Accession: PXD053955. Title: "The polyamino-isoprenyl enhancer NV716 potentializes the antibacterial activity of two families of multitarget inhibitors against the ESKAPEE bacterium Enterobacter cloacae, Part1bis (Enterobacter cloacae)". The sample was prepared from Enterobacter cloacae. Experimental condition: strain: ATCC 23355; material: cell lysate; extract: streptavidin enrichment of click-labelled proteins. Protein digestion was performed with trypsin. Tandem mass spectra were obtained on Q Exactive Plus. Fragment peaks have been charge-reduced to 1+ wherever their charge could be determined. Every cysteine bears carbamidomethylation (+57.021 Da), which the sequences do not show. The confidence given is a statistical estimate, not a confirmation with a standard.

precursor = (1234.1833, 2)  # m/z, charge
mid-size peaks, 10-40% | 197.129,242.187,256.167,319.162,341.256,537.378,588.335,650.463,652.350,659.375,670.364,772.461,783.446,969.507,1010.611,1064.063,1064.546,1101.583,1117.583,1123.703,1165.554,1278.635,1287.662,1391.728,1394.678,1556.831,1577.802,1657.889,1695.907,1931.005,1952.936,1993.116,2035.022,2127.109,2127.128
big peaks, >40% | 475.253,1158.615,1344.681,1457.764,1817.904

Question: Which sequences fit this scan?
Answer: LKVPVICTVIGEGGSGGALAIGVGDK (99%)

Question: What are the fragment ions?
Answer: y16 1344.681, y17 1457.764, y5 475.253, y14 1158.615, y20 1817.904, y6 588.335, y23 2127.109, y7 659.375, y21 1931.005, b3 341.256, y19 1657.889, y3 319.162, b2 242.187, b10 1123.703, int. PVICTV 670.364, b6 650.463, y15 1287.662, b9 1010.611, y18 1556.831, b21 1993.116, y23^2+ 1064.063, int. ALA 256.167, int. VP 197.129, y8 772.461, b18 1695.907, b5 537.378, y13 1101.583